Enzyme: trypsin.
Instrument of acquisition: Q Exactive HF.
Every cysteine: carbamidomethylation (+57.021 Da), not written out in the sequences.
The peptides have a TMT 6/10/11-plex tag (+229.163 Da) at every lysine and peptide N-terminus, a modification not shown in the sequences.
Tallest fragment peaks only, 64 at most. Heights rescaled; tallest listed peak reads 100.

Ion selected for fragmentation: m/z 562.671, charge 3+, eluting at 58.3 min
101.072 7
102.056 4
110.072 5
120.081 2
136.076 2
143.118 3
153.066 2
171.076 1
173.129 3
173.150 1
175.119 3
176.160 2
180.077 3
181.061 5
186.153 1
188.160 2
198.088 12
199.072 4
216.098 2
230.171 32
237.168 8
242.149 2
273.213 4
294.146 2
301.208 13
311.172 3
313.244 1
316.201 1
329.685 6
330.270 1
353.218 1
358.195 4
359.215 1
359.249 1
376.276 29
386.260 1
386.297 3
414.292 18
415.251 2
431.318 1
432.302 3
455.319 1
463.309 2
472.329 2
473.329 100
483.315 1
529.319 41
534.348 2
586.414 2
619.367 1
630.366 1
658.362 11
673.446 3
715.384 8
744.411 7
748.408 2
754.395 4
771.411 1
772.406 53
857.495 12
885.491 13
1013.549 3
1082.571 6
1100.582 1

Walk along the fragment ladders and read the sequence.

The uncharged mass of the precursor at m/z 562.671 (3+) is 1684.991 Da.

The y ladder begins at 19.018 (water plus a proton) and is read from the C-terminus:
y1 376.276: +357.258 = K(+229.16)
y2 473.329: +97.053 = P
y3 586.414: +113.085 = L/I
y4 673.446: +87.032 = S
From: last y ion; to: whole peptide (MH+); difference: 1012.55 = a gap (residues unknown)

With a proton (1.007) as the starting point, the b ladder from the N-terminus reads:
b1 301.208: +300.201 = A with the terminal +229.16
b2 414.292: +113.084 = L/I
b3 529.319: +115.027 = maybe D
b4 658.362: +129.043 = E
b5 715.384: +57.022 = G
b6 772.406: +57.022 = G
b7 885.491: +113.085 = L/I
b8 1013.549: +128.058 = Q
b9 1100.582: +87.033 = S
From the end of the b ladder to the whole peptide (MH+, less water): 567.41 = a gap (residues unknown)

That gives AL{115.027}EGGLQSLPK; these steps do not settle the rest. L = Leu or Ile.

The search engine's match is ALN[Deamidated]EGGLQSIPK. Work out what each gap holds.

The gap of 115.027 is N[Deamidated], calculated 115.027.
The peptide's calculated mass is 1684.977 Da.

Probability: 0.99
Interpreted peaks:
101.072: imm(Q)
102.056: imm(E)
198.088: internal QS-H2O
216.098: internal QS
230.171: intact tag
237.168: y2(2+)
242.149: internal LQ
273.213: a1
301.208: b1
359.249: y1-NH3
376.276: y1
386.297: a2
414.292: b2
455.319: y2-H2O
473.329: y2
529.319: b3
586.414: y3
630.366: a4
658.362: b4
673.446: y4
715.384: b5
744.411: a6
754.395: b6-H2O
772.406: b6
857.495: a7
885.491: b7
1013.549: b8
1082.571: b9-H2O
1100.582: b9